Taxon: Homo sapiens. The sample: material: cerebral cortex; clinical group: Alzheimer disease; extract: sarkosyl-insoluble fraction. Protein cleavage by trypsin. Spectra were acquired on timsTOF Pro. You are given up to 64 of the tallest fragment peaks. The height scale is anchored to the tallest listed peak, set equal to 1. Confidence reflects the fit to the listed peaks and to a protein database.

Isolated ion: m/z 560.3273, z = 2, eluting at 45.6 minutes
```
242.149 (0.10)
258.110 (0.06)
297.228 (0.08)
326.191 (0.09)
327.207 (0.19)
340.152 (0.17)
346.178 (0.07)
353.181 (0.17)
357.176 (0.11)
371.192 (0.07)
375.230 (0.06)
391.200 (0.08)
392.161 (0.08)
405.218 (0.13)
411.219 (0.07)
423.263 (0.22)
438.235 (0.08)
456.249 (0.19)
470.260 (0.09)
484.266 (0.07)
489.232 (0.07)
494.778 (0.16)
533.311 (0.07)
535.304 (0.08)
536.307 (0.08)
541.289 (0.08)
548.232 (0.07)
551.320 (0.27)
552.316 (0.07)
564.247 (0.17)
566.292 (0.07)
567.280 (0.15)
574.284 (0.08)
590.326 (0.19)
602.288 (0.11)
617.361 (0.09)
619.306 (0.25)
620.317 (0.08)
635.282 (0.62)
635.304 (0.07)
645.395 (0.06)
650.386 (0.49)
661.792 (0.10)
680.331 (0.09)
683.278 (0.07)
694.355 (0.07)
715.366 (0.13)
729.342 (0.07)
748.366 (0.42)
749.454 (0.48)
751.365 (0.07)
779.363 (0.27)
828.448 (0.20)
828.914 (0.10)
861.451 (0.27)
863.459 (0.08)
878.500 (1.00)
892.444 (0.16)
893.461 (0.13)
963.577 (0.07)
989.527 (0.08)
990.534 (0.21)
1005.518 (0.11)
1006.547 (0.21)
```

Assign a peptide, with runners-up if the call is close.
IQEVVQYIK - almost certain, 99%

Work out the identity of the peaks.
y3: 423.263
y4: 551.320
y5: 650.386
y6: 749.454
y6++: 375.230
y7: 878.500
y8: 1006.547
b2: 242.149
b3: 371.192
b4: 470.260
y4-H2O: 533.311
y8-NH3: 989.527
y8-H2O++: 494.778
b3-H2O: 353.181
int(QEV): 357.176
int(VQY): 391.200

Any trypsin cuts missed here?
It has none.